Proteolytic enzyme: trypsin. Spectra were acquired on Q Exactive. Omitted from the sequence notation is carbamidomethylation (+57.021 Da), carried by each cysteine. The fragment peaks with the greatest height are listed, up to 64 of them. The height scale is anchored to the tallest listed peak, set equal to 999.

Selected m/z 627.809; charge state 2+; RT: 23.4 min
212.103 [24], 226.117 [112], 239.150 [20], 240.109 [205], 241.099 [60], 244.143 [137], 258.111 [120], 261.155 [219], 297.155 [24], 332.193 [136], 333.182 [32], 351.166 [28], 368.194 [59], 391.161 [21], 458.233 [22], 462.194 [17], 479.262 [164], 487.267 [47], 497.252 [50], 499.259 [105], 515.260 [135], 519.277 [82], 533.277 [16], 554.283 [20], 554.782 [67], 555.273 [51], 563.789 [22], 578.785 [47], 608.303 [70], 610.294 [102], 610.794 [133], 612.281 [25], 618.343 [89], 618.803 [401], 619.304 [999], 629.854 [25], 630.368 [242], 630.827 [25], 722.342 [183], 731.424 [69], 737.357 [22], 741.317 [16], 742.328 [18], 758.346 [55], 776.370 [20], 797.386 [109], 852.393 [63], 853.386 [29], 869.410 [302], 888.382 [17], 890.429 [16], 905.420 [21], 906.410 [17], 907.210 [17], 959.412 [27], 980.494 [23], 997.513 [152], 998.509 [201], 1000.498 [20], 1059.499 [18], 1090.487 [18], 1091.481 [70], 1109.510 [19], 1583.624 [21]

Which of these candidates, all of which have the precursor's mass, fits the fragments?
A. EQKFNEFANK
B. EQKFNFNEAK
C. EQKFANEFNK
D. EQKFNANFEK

Answer: A (EQKFNEFANK). Tally of matched b and y ions: 11 for A, 7 for B, 7 for C and 7 for D.

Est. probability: 0.99
Labelled peaks:
261.155,y2 +NK
332.193,y3 +A
479.262,y4 +F
608.303,y5 +E
722.342,y6 +N
869.410,y7 +F
997.513,y8 +K
499.259,y8^2
258.111,b2 +EQ
533.277,b4 +KF
776.370,b6 +NE
852.393,y7-NH3
980.494,y8-NH3
554.283,y9-H2O^2
554.782,y9-NH3^2
368.194,b3-H2O
515.260,b4-H2O
758.346,b6-H2O
905.420,b7-H2O
906.410,b7-NH3
1090.487,b9-H2O
1091.481,b9-NH3
618.803,precursor-H2O^2
619.304,precursor-NH3^2
391.161,int(FNE)